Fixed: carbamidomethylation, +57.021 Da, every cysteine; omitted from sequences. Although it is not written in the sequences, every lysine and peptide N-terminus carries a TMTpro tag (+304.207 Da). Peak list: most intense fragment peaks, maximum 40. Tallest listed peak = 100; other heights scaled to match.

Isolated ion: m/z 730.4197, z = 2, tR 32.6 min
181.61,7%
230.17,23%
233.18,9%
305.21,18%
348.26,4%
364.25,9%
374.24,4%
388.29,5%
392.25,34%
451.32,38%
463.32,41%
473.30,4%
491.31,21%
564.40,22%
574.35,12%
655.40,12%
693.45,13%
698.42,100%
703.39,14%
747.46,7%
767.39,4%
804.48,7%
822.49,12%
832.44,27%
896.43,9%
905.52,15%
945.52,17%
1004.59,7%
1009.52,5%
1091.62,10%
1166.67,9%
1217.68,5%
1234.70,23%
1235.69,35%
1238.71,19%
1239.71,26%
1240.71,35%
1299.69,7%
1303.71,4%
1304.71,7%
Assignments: y1 +K 451.32, y2 +L 564.40, y3 +E 693.45, y4 +E 822.49, b1 +S 392.25, b2 +V 491.31, b4 +M[Oxidation]E 767.39, b5 +E 896.43, b6 +L 1009.52, y4-H2O 804.48, y5-CH4SO 905.52, y6-CH4SO 1004.59, b2-H2O 473.30, b3-CH4SO 574.35, b4-CH4SO 703.39, b5-CH4SO 832.44, b6-CH4SO 945.52, a1 364.25, a2 463.32, p-CH4SO++ 698.42, cleaved tag 305.21
Plausible peptides:
#1 SVM[Oxidation]EELK, 99%
Mods: oxidation on M3 | Theoretical neutral mass: 1458.8249 Da | Backbone bonds with an ion: 6 of 6 | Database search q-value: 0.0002 | Residues whose order the peaks leave open: none

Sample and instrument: The sample material stems from Homo sapiens. The sample: material: Merkel cell carcinoma cells. Digestion was done with trypsin. Fragmentation was carried out by HCD, with Orbitrap Eclipse as the instrument.